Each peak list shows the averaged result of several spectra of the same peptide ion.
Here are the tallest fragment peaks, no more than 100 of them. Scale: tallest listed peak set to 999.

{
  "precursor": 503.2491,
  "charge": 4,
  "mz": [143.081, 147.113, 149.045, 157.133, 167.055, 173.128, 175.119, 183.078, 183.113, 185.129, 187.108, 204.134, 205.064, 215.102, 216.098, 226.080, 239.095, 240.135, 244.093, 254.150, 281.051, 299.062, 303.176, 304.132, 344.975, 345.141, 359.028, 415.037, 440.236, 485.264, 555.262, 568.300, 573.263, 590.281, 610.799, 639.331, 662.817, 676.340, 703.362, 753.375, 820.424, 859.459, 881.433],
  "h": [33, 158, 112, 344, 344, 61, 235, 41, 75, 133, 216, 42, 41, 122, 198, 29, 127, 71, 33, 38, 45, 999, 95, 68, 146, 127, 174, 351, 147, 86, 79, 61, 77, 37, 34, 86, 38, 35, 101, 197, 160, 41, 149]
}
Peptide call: EKNNSLSQEVQNAQHQR
Confidence: 0.99
Close rivals: none in contention
Mods: none
Calculated monoisotopic mass: 2008.9675 Da
Share of listed intensity explained: 22%
Protein match: Cell division protein ZapB (zapB, P0AF36)
Position in protein: 34-50
Explained peaks:
175.119  y1
240.135  b2-H2O
303.176  y2
345.141  internal SQE
440.236  y3
568.300  y4
573.263  b5
639.331  y5
662.817  y11++
753.375  y6
881.433  y7

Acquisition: Source organism: Escherichia coli. These are HCD spectra.